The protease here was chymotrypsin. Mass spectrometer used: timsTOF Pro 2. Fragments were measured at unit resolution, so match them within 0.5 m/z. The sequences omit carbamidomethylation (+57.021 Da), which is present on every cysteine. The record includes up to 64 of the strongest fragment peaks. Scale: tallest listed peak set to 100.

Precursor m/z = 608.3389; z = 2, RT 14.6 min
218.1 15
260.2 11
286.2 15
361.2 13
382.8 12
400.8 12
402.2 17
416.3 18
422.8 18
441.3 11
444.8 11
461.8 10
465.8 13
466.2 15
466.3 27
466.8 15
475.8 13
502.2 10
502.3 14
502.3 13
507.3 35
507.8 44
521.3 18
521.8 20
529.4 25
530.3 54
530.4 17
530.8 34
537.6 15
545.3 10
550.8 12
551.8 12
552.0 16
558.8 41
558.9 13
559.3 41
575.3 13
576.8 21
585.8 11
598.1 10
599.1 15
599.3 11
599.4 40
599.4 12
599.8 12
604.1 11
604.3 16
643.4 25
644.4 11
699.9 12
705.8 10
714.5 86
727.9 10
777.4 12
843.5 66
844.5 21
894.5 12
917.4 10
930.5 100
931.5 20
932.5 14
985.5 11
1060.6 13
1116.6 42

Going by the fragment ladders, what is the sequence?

The precursor has m/z 608.3389 and charge 2+, which gives a neutral mass of 1214.663 Da.

Stepping through the y ions from the C-terminus, beginning from water plus a proton (19.018):
y2 260.2: +241.2 = a gap, perhaps K/Q + L/I
y3 416.3: +156.1 = R
y4 529.4: +113.1 = L/I
y5 643.4: +114.0 = N
y6 714.5: +71.1 = A
y7 843.5: +129.0 = E
y8 930.5: +87.0 = S
y? 1116.6: +186.1 = a gap, perhaps W, or A + D, or E + G, or S + V
Subtracting the last y ion from MH+: 99.1 = V

b-ion ladder, read starting at the N-terminus, from a single proton (1.007):
b? 286.2: +285.2 = a gap, perhaps E + R, or V + W
b? 502.3: +216.1 = a gap, perhaps D + T, or E + S

Sequence with mass gaps: V[186.1 Da]SEANLR[241.2 Da]. Any L could be I.

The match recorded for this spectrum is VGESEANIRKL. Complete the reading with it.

The gap of 186.1 is GE, calculated 186.064.
The gap of 241.2 is KL, calculated 241.179.
The whole peptide comes to 1214.662 Da, against 1214.663 measured.

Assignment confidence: 99%
Fragment assignments:
mz,ion
260.2,y_2
286.2,b_3
416.3,y_3
465.8,y_8²⁺
502.3,b_5
529.4,y_4
530.3,y_9²⁺
545.3,a_6
558.8,y_10²⁺
599.4,precursor-H2O²⁺
643.4,y_5
644.4,y_5 13C
714.5,y_6
843.5,y_7
844.5,y_7 13C
930.5,y_8
931.5,y_8 13C
1116.6,y_10